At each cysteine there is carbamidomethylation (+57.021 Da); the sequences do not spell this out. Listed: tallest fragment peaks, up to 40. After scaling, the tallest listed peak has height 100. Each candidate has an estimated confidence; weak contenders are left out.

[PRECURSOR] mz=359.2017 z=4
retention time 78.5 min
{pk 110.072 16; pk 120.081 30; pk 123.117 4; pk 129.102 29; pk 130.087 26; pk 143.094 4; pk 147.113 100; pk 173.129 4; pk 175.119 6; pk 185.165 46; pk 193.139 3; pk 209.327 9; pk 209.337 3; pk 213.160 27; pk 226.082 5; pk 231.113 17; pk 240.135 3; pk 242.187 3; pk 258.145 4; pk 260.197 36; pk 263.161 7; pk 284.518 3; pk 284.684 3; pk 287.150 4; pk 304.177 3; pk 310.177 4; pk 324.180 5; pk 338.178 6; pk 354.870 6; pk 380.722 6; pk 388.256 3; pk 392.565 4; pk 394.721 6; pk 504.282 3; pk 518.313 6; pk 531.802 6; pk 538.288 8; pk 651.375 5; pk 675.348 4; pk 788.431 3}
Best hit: [Gln->pyro-Glu]-QFLFRPHHIQK (almost certain)
Formula: C69H100N20O14
Precursor error: +3.4 ppm
Intensity explained: 55%
Cleavages seen: 5 of 10
From protein: Ubiquitin-like modifier-activating enzyme 6 (UBA6, A0AVT1)
Position in protein: 509-519
Observed mass: 1432.778 Da
Assigned peaks:
110.072,Imm-H
120.081,Imm-F
129.102,y1-18
130.087,y1-17
147.113,y1
231.113,a2
258.145,y2-17
263.161,y4^2
304.177,FR internal
354.870,y8^3
388.256,y3
392.565,y9^3
531.802,y8^2
538.288,FRPH internal

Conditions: The sample is from Homo sapiens. The sample: material: stimulated saliva; extract: LysC and trypsin digest; method: nano-LC C18 reversed phase, Q Exactive HF, top12 DDA HCD. Digestion protease: trypsin. MS2 fragmentation method: HCD.